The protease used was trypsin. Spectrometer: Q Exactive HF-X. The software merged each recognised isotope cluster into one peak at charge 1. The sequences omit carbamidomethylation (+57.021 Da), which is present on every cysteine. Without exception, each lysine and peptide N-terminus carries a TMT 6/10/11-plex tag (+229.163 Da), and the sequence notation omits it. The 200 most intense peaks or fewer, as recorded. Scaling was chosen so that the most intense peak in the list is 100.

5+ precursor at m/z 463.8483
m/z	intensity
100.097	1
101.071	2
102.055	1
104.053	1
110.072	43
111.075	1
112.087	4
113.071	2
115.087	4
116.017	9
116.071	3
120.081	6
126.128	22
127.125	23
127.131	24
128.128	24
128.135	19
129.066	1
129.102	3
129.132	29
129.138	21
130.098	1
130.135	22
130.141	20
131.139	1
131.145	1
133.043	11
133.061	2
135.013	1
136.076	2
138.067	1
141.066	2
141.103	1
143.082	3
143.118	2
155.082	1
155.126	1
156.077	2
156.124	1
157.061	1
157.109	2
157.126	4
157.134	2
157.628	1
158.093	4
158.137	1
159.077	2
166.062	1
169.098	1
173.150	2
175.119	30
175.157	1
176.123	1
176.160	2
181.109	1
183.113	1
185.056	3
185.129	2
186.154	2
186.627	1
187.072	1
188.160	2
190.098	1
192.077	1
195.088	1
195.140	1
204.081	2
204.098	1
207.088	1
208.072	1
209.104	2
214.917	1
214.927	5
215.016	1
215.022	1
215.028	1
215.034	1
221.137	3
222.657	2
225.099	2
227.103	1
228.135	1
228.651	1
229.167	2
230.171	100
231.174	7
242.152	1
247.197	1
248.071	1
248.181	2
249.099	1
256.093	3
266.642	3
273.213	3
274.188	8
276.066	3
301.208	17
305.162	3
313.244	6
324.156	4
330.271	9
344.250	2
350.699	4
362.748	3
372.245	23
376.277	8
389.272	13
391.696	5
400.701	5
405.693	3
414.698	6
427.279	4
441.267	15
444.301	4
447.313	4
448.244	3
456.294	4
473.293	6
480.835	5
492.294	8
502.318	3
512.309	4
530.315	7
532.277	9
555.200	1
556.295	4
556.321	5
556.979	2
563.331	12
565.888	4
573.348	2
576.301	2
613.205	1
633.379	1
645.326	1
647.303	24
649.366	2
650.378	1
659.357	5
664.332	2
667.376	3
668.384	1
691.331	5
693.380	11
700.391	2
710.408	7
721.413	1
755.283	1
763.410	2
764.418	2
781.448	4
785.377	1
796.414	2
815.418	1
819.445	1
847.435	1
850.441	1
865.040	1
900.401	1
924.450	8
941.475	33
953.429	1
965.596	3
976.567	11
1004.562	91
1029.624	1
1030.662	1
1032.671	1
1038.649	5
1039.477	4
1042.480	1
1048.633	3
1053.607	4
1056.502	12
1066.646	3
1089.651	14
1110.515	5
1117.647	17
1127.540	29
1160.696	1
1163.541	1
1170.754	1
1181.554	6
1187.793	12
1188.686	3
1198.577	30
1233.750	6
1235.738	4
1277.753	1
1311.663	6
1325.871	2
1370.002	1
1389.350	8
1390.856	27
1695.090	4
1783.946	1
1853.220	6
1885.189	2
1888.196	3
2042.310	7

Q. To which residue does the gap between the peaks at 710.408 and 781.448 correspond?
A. The spacing of 71.040 matches alanine (A), whose residue mass is 71.037.

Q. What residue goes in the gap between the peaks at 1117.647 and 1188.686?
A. The interval measures 71.039 and matches alanine (A), residue mass 71.037.

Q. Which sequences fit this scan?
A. {"AACDKLAADCAHELRR": "very strong"}

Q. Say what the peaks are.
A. 102.055 is imm. E, 110.072 is imm. H, 111.075 is imm. H+i, 112.087 is imm. R-17, 115.087 is int. AA-28, 126.128 is tag reporter, 127.125 is tag reporter, 127.131 is tag reporter, 128.128 is tag reporter, 128.135 is tag reporter, 129.132 is tag reporter, 129.138 is tag reporter, 130.135 is tag reporter, 130.141 is tag reporter, 131.139 is tag reporter, 131.145 is tag reporter, 133.043 is imm. C(cam), 143.082 is int. AA, 157.109 is y1-18, 157.134 is int. LA-28, 158.093 is y1-17, 159.077 is int. AD-28, 175.119 is y1, 176.123 is y1+i, 181.109 is int. AH-28, 185.129 is int. LA, 187.072 is int. AD, 209.104 is int. AH, 222.657 is y3^2, 230.171 is whole tag, 231.174 is whole tag+i, 248.071 is int. CD-28, 273.213 is a1, 276.066 is int. CD, 301.208 is b1, 344.250 is a2, 372.245 is b2, 427.279 is y3-17, 444.301 is y3, 473.293 is int. DK, 532.277 is b3, 556.321 is y4-17, 556.979 is y12^3, 573.348 is y4, 647.303 is b4, 693.380 is y5-17, 710.408 is y5, 781.448 is y6, 924.450 is y7-17, 941.475 is y7, 976.567 is a5, 1004.562 is b5, 1039.477 is y8-17, 1056.502 is y8, 1089.651 is a6, 1110.515 is y9-17, 1117.647 is b6, 1127.540 is y9, 1160.696 is a7, 1181.554 is y10-17, 1188.686 is b7, 1198.577 is y10, 1311.663 is y11, 1783.946 is y13

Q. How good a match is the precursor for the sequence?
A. Theoretical m/z 463.8481; mass error +0.5 ppm.

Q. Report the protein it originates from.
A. Dehydrogenase/reductase SDR family member 1 (DHRS1, Q96LJ7), residues 168 to 183.